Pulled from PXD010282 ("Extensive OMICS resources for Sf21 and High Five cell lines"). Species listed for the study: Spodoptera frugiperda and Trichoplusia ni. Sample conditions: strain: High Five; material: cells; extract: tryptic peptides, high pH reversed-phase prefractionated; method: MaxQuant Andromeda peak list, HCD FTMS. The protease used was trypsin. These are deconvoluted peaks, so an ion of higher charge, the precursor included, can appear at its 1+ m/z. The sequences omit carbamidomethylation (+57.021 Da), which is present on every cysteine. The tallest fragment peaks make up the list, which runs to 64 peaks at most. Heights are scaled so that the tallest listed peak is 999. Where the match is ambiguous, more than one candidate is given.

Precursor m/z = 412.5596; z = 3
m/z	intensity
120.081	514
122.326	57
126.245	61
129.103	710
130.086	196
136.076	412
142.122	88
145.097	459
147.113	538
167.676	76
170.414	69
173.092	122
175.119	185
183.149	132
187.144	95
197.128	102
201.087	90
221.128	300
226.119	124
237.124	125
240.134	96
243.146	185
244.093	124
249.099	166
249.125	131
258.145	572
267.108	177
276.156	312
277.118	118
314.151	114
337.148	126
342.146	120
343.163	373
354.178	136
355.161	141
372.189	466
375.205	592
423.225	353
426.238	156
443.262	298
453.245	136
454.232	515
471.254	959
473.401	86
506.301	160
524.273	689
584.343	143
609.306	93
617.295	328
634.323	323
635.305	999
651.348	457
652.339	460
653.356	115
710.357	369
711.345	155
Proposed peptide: KNEVLQTFEK, probability 0.99
Modified residues: none
Matched intensity: 62%
Bond coverage: 8 of 9
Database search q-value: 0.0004
Protein: Methylated-DNA--protein-cysteine methyltransferase (LOC113508104, A0A7E5X2I2)
Species: Trichoplusia ni
Observed mass: 1234.657 Da
Order taken from the database: K1-N2
Explained peaks: 120.081 [Imm-F], 129.103 [y1-H2O], 130.086 [y1-NH3], 147.113 [y1], 221.128 [internal TF-CO], 226.119 [b2-NH3], 243.146 [b2], 244.093 [internal NE], 249.125 [internal TF], 258.145 [y2-H2O], 276.156 [y2], 277.118 [internal FE], 343.163 [internal NEV], 354.178 [b3-H2O], 355.161 [b3-NH3], 372.189 [b3], 423.225 [y3], 443.262 [a4], 453.245 [b4-H2O], 454.232 [b4-NH3], 471.254 [b4], 524.273 [y4], 584.343 [b5], 634.323 [y5-H2O], 635.305 [y5-NH3]